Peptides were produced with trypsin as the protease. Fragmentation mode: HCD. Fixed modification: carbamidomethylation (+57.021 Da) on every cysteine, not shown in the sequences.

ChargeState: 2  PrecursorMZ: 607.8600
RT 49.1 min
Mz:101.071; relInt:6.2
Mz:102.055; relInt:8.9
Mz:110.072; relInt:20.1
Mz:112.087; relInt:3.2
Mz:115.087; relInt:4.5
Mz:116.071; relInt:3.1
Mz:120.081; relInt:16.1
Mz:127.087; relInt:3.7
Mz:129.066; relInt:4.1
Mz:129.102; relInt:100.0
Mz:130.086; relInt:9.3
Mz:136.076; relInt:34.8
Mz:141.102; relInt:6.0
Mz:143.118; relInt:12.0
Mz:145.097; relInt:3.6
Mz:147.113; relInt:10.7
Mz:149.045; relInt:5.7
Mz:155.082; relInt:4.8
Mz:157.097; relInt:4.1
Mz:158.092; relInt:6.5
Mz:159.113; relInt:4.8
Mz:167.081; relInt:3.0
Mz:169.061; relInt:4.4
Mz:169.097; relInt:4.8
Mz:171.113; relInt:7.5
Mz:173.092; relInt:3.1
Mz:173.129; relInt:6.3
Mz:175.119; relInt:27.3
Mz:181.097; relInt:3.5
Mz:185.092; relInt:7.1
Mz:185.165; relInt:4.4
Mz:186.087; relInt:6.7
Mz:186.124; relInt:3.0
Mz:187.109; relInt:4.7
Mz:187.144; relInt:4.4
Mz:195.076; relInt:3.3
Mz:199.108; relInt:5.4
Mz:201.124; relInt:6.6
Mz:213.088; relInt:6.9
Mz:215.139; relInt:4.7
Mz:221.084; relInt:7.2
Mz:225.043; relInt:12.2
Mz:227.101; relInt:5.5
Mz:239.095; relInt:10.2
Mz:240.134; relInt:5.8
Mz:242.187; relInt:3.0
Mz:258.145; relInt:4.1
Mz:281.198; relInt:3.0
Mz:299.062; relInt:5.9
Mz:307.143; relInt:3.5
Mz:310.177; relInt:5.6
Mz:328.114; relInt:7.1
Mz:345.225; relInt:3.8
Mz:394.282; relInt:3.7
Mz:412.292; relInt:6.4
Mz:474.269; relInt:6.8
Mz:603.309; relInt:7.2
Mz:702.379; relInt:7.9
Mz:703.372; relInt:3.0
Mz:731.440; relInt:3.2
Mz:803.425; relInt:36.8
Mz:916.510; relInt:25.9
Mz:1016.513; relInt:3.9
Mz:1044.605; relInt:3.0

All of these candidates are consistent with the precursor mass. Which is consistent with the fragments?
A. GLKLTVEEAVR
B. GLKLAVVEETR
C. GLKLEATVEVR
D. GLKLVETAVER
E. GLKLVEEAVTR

Choice A (GLKLTVEEAVR). How many b and y ions match? 10 for A, 6 for B, 6 for C, 7 for D and 6 for E.

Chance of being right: 0.99
Peaks accounted for:
y7: 803.43
y1: 175.12
y8: 916.51
a2: 143.12
immonium E: 102.06
y6: 702.38
b2: 171.11
y5: 603.31
y4: 474.27
y1-17: 158.09
b4: 412.29
y3: 345.23
b4-18: 394.28
immonium R-17: 112.09
b3-18: 281.20
y9: 1044.61